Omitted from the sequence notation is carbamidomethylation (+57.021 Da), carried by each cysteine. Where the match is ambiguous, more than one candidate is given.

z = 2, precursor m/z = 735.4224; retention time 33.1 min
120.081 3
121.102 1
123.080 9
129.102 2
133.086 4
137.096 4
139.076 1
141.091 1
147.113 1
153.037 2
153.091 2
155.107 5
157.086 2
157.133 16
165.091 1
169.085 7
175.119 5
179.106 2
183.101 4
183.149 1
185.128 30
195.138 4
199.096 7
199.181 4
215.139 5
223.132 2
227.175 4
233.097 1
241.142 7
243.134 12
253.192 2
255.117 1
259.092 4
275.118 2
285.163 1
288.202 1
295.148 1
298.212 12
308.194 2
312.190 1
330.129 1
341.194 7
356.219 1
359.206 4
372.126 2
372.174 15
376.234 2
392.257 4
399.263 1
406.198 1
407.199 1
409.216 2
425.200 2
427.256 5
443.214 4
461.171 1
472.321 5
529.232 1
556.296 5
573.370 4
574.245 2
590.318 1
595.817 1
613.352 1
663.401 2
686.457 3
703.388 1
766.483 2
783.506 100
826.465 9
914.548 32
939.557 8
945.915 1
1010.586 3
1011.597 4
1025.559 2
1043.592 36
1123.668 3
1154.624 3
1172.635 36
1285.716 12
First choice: ALLQ[+0.9840]EMPLTALLR
Reliability: very strong, 99%
Close rivals: none
Molecular formula: C66H116N16O19S; Monoisotopic mass: 1468.8323 Da; Intensity explained: 71%; Cleavages seen: 10 of 12; Species: Homo sapiens; Precursor neutral mass: 1468.830 Da; Order not shown by the fragments: A1-L2, A10-L11
Peak labels: [(157.133, "a2"), (175.119, "y1"), (185.128, "b2"), (199.181, "internal-LL-CO"), (215.139, "internal-LT"), (227.175, "internal-LL"), (243.134, "internal-LQ[+0.9840]"), (259.092, "internal-Q[+0.9840]E"), (288.202, "y2"), (298.212, "b3"), (312.190, "internal-PLT"), (356.219, "internal-LLQ[+0.9840]"), (372.174, "internal-LQ[+0.9840]E"), (392.257, "y7++"), (399.263, "a4"), (427.256, "b4"), (472.321, "y4"), (556.296, "b5"), (573.370, "y5"), (686.457, "y6"), (766.483, "y7-NH3"), (783.506, "y7"), (914.548, "y8"), (1043.592, "y9"), (1154.624, "y10-H2O"), (1172.635, "y10"), (1285.716, "y11")]

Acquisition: Organism(s): Homo sapiens. The sample: run type: fraction series; strain: HEK293; material: cells; fraction: 11. Protease used: trypsin. The experiment used HCD for fragmentation.